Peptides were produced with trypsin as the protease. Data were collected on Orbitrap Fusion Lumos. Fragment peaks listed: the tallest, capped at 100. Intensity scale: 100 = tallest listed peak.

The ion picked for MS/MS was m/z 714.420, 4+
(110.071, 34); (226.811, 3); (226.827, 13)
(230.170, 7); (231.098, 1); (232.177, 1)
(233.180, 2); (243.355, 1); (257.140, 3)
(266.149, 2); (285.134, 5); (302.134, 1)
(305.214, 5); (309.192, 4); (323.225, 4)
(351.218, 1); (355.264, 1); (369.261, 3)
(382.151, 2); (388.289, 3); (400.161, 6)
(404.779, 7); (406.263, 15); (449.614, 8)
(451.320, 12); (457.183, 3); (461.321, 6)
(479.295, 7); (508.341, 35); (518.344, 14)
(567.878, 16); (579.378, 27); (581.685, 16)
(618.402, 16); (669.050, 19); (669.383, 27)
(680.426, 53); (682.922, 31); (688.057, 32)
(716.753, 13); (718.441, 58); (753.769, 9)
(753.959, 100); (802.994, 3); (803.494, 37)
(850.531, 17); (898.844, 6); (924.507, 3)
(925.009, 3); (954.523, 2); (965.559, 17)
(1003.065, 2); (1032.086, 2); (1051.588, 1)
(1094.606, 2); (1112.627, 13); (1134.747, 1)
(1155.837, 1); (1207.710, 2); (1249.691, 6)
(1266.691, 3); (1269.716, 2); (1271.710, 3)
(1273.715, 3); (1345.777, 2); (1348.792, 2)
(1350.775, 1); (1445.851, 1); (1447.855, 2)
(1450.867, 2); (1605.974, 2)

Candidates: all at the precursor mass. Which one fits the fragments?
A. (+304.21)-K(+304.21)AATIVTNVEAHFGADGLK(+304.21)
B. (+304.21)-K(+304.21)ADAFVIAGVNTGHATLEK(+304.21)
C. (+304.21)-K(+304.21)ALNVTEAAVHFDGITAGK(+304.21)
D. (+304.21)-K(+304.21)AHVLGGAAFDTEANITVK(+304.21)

Answer: C ((+304.21)-K(+304.21)ALNVTEAAVHFDGITAGK(+304.21)). Count of matched b and y ions: 3 for A, 3 for B, 24 for C and 4 for D.

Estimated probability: 99%
Identified fragments: y1 451.320, y2 508.341, y3 579.378, y4 680.426, y6 850.531, y7 965.559, y8 1112.627, y9 1249.691, b1²⁺ 369.261, b2²⁺ 404.779, b3²⁺ 461.321, b4²⁺ 518.344, b5 1134.747, b5²⁺ 567.878, b6²⁺ 618.402, b7²⁺ 682.922, b8²⁺ 718.441, b9²⁺ 753.959, b10 1605.974, b10²⁺ 803.494, b11³⁺ 581.685, b13²⁺ 1003.065, b13³⁺ 669.050, b14³⁺ 688.057, y8-H2O 1094.606, internal TE 231.098, internal HF-CO 257.140, internal HF 285.134, internal TEA 302.134, internal HFD 400.161, internal HFDG 457.183, imm H 110.071, intact tag 305.214, b13³⁺ isotope 669.383